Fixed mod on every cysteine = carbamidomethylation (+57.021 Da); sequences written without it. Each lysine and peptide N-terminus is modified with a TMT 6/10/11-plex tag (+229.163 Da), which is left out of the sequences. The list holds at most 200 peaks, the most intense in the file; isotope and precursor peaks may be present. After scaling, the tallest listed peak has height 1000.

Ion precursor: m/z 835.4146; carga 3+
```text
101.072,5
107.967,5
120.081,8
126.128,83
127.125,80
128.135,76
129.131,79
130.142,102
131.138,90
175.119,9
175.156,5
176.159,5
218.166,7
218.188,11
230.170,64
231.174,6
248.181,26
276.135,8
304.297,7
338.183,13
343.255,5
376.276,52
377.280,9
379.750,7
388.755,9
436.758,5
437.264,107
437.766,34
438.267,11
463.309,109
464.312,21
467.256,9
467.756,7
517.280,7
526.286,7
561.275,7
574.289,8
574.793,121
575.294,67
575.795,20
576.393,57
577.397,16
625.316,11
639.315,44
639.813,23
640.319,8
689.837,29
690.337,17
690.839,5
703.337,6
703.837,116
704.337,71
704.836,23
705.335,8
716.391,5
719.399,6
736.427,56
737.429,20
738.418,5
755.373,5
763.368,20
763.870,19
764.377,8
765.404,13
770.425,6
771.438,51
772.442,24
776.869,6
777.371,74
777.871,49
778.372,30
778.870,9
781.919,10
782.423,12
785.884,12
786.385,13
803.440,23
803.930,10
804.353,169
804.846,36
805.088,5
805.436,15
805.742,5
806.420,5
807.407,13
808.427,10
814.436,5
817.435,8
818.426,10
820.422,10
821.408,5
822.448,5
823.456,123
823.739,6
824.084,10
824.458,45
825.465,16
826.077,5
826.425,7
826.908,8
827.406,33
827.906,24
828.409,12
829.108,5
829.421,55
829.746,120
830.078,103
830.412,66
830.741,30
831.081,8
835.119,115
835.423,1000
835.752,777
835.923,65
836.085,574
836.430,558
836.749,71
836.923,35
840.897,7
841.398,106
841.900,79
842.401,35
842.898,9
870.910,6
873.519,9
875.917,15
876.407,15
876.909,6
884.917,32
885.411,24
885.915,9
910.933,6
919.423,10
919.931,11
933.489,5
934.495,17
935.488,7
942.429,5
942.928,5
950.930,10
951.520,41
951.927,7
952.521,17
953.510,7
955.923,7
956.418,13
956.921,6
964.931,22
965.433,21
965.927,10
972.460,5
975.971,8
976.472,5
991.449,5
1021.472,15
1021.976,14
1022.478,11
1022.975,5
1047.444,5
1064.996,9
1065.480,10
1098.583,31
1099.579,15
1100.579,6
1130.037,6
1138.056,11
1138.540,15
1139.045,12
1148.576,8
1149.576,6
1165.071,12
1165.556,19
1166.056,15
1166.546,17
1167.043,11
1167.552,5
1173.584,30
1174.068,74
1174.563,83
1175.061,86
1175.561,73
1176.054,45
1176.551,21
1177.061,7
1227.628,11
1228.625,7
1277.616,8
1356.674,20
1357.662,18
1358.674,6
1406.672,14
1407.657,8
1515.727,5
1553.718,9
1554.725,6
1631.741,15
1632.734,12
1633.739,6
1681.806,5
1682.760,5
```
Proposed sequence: GKNDCDEEFQSCLSK
Reliability: 90%
Not ruled out: n/a
PTMs: only the fixed ones
Elemental formula: C96[13C]12H173N24[15N]3O36S2
Mass error: -2.9 ppm
Matched intensity: 69%
Bonds covered: 12 of 14
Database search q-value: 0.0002
Protein: Group XIIA secretory phospholipase A2 (Pla2g12a, B0K018)
Position in protein: 123-137
Organism: Rattus norvegicus
Precursor neutral mass: 2503.222 Da
Order taken from the database: G1-N3
Fragment ions: precursor(3+) (835.423); precursor(3+) isotope (835.752); precursor(3+) 2nd isotope (836.085); y5 (823.456); b6(2+) (574.793); precursor-NH3(3+) (829.746); b8(2+) (703.837); y2 (463.309); b4(2+) (437.264); b10(2+) (841.398); precursor-NH3(3+) isotope (830.078); reporter ion (130.142); reporter ion (131.138); reporter ion (126.128); reporter ion (127.125); b10(2+) isotope (841.900); reporter ion (129.131); reporter ion (128.135); b9(2+) (777.371); b8(2+) isotope (704.337); b6(2+) isotope (575.294); precursor-NH3(3+) 2nd isotope (830.412); intact tag (230.170); y3 (576.393); y4 (736.427); precursor-H2O(3+) (829.421); y1 (376.276); b9(2+) isotope (777.871); y5 isotope (824.458); b7(2+) (639.315); y6 (951.520); b10(2+) 2nd isotope (842.401); b4(2+) isotope (437.766); b11(2+) (884.917); y7 (1098.583); b9(2+) 2nd isotope (778.372); precursor-NH3(3+) 3rd isotope (830.741); b11(2+) isotope (885.411); b7(2+) isotope (639.813); b8(2+) 2nd isotope (704.836); b12(2+) (964.931); b12(2+) isotope (965.433); y2 isotope (464.312); y4 isotope (737.429); b6(2+) 2nd isotope (575.795); y9 (1356.674); y6 isotope (952.521); y6-NH3 (934.495); y5 2nd isotope (825.465); y3 isotope (577.397); y11 (1631.741); b11-NH3(2+) (876.407); y7 isotope (1099.579); b13(2+) (1021.472); b11-H2O(2+) (875.917); b13(2+) isotope (1021.976); b8 (1406.672); b12-NH3(2+) (956.418); y11 isotope (1632.734); y8 (1227.628); b4(2+) 2nd isotope (438.267); b13(2+) 2nd isotope (1022.478); b12(2+) 2nd isotope (965.927); y6-H2O(2+) (467.256); b4 (873.519); y1 isotope (377.280); b9(2+) 3rd isotope (778.870); b10(2+) 3rd isotope (842.898); b14(2+) (1064.996); b11(2+) 2nd isotope (885.915); b6 (1148.576); int(FQ) (276.135); b8(2+) 3rd isotope (705.335); imm F (120.081); b7(2+) 2nd isotope (640.319); b7 (1277.616); y8 isotope (1228.625); b3(2+) (379.750); b12-H2O(2+) (955.923); y6-H2O(2+) isotope (467.756); b5(2+) (517.280); y7 2nd isotope (1100.579); b12-NH3(2+) isotope (956.921); b11-NH3(2+) isotope (876.909); y4-NH3 (719.399); b6 isotope (1149.576); intact tag isotope (231.174); y11 2nd isotope (1633.739); b10 (1681.806); imm Q (101.072); b13(2+) 3rd isotope (1022.975)

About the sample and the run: The material is from Rattus norvegicus. Experimental condition: material: adenohypophysis; multiplexed conditions: negative control and GnRH (gonadorelin) treated. Protease: trypsin. Recorded with HCD fragmentation (instrument: Q Exactive HF).